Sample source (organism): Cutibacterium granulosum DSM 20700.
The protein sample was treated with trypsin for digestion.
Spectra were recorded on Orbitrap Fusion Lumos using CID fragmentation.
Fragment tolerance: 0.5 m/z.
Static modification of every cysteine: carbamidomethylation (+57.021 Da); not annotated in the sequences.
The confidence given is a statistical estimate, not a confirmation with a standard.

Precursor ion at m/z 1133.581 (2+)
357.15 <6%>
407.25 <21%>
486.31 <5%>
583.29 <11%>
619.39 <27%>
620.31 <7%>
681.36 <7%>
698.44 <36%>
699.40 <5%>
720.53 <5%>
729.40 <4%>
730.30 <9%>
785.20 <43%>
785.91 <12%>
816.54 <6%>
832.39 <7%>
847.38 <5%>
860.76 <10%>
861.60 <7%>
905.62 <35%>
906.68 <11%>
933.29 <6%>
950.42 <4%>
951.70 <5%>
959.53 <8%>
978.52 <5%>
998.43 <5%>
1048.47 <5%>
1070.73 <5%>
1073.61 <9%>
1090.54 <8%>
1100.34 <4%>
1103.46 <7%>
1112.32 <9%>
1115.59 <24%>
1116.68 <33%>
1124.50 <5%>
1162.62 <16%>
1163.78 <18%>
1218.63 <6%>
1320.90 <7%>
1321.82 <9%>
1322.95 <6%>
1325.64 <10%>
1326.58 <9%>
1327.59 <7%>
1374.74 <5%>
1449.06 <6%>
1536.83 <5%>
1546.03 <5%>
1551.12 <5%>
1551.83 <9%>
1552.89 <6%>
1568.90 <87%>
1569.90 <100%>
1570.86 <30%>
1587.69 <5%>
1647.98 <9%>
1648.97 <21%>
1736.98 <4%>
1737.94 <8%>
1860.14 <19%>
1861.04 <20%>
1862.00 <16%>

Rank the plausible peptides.
LVELQDPPRPWQSTPDYPK
Posterior probability: 99%
Runners-up: nothing close

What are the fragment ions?
407.25  y3
583.29  b5
619.39  y5
620.31  y5 13C
681.36  b6-NH3
698.44  b6
699.40  b6 13C
720.53  y6
785.20  y13^2
1048.47  b9
1103.46  y9-H2O
1218.63  y10
1374.74  y11
1551.83  y13-NH3
1552.89  y13-NH3 13C
1568.90  y13
1569.90  y13 13C
1647.98  b14
1860.14  b16
1861.04  b16 13C

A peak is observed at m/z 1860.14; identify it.
Assignment for m/z 1860.14: b16, i.e. the first 16 residues (LVELQDPPRPWQSTPD), charge 1+.

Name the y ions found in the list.
y3, y5, y6, y10, y11 and y13.

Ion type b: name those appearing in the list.
b5, b6, b9, b14 and b16.